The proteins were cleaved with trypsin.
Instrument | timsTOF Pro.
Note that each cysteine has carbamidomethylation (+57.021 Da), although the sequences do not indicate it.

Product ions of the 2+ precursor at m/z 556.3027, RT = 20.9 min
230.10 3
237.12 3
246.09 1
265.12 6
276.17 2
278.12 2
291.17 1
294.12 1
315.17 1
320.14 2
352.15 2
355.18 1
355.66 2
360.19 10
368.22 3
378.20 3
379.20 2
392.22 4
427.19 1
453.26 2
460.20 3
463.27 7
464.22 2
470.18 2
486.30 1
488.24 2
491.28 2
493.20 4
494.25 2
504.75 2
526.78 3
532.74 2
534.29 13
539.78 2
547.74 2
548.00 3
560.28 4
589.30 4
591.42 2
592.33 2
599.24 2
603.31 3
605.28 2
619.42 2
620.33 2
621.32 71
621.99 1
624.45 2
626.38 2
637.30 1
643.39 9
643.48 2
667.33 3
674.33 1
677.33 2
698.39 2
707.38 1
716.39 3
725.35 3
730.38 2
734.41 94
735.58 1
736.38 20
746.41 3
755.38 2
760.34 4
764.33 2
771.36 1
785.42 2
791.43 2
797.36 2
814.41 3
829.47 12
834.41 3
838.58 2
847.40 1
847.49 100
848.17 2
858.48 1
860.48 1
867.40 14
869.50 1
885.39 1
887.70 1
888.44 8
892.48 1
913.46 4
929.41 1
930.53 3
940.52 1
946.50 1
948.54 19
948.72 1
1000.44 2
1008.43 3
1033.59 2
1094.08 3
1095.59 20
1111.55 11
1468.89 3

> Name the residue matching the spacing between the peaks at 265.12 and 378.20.
A difference of 113.08 is observed; it matches leucine or isoleucine (L/I), residue mass 113.08.

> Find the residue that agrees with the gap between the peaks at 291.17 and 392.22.
The match is threonine (T): gap 101.05, residue mass 101.05.

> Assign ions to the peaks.
291.17 (y3), 392.22 (y4), 534.29 (y6), 621.32 (y7), 734.41 (y8), 847.49 (y9), 948.54 (y10), 265.12 (b2), 378.20 (b3), 603.31 (y7-H2O), 716.39 (y8-H2O), 930.53 (y10-H2O), 360.19 (b3-H2O), 237.12 (a2)

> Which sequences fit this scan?
YTILSAATGSK (almost certain, 99%)

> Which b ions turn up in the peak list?
b2 and b3.

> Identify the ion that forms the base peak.
Assignment for m/z 847.49: y9, i.e. the last 9 residues (ILSAATGSK), charge 1+.